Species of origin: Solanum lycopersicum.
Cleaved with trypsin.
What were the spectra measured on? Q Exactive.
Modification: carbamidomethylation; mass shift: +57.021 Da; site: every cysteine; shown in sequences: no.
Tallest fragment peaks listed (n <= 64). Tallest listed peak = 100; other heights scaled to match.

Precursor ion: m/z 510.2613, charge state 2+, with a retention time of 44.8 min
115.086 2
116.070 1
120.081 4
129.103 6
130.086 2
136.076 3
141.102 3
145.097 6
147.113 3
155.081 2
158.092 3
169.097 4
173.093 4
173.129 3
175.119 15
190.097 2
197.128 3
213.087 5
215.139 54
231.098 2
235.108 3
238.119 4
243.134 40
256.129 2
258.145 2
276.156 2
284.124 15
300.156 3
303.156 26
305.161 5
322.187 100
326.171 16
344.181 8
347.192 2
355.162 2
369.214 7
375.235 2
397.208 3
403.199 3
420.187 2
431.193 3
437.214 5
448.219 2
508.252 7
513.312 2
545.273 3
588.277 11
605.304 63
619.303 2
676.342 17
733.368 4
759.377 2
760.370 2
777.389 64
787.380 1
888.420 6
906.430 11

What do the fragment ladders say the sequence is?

For the precursor at m/z 510.2613 in charge state 2+, the neutral mass is 1018.508 Da.

y ladder (C-terminus first), start = water + proton (19.018):
y1 175.119: +156.101 = R
y2 322.187: +147.068 = F
y3 437.214: +115.027 = D
y4 508.252: +71.038 = A
y5 605.304: +97.052 = P
y6 676.342: +71.038 = A
y7 777.389: +101.047 = T
y8 906.430: +129.041 = E
From the last y ion to the whole peptide (MH+): 113.09 = L/I

b series, reading in from the N-terminus, initial value a proton (1.007):
b2 243.134: +242.127 = maybe E + L/I, or K + N; order not shown
b3 344.181: +101.047 = T

The match is the peptide LETAPADFR. Its calculated mass is 1018.508 Da. Note that the steps do not separate L from I.

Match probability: 0.99
Ion assignments:
imm F: 120.081
int. AP-CO: 141.102
int. TA-CO: 145.097
int. TA-H2O: 155.081
y1-NH3: 158.092
int. AP: 169.097
int. TA: 173.093
y1: 175.119
int. ET-H2O: 213.087
a2: 215.139
int. ET: 231.098
b2: 243.134
int. PAD: 284.124
y5++: 303.156
y2-NH3: 305.161
y2: 322.187
b3-H2O: 326.171
b3: 344.181
int. APAD: 355.162
b4-H2O: 397.208
y3-NH3: 420.187
int. PADF: 431.193
y3: 437.214
y4: 508.252
y5-NH3: 588.277
y5: 605.304
y6: 676.342
y7-H2O: 759.377
y7-NH3: 760.370
y7: 777.389
y8-H2O: 888.420
y8: 906.430